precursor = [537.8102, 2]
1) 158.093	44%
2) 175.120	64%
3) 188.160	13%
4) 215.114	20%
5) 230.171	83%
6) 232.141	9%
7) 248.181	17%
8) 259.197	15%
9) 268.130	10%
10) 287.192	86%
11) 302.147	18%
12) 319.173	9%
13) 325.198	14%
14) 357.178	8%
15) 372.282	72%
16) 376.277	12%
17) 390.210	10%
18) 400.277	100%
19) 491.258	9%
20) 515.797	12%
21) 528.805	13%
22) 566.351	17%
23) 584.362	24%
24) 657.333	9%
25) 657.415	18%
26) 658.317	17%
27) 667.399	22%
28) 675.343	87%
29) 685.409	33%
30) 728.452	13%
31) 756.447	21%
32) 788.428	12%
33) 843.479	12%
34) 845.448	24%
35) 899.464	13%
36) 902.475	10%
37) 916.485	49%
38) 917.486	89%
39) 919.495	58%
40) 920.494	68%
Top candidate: (+229.16)-GLPSTASGR, 0.99
Calculated monoisotopic mass: 1073.6032 Da
Precursor error: +2.4 ppm
Cleavages seen: 7 of 8
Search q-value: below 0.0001
Protein's organism: Mus musculus
Observed mass: 1073.606 Da
Order taken from the database: P3-S4
Peak labels: 158.093 y1-NH3; 175.120 y1; 215.114 y2-NH3; 230.171 intact tag; 232.141 y2; 259.197 a1; 287.192 b1; 302.147 y3-NH3; 319.173 y3; 357.178 internal PSTA; 372.282 a2; 390.210 y4; 400.277 b2; 491.258 y5; 528.805 p-H2O++; 566.351 b4-H2O; 584.362 b4; 657.333 y7-H2O; 657.415 a5; 658.317 y7-NH3; 667.399 b5-H2O; 675.343 y7; 685.409 b5; 728.452 a6; 756.447 b6; 788.428 y8; 843.479 b7

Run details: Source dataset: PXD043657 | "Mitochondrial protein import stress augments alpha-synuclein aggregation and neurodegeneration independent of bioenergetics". The sample derives from Mus musculus. For digestion, trypsin was used. Source instrument: Orbitrap Fusion Lumos.